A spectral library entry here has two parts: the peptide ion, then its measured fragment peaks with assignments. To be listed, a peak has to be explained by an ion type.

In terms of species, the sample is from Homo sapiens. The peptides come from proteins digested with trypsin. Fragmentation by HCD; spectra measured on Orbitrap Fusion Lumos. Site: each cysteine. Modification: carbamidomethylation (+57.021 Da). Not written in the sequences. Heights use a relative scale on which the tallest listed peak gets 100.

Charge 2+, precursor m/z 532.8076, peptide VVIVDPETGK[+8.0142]
137.116 7 y1-18
155.127 5 y1
171.149 79 a2
185.164 21 int(VI-28)
199.144 54 b2
212.149 3 y2
213.159 11 int(VI)
227.103 3 int(PE)
312.228 9 b3
313.197 14 y3
328.150 4 int(PET)
328.188 4 int(IVD)
385.174 3 int(PETG)
433.740 2 y8(2+)
442.238 3 y4
443.178 2 int(DPET)
521.282 7 y5-18
539.293 100 y5
636.310 4 y6-18
654.320 41 y6
753.388 54 y7
848.461 2 y8-18
866.473 99 y8
965.542 9 y9
Reliability: confident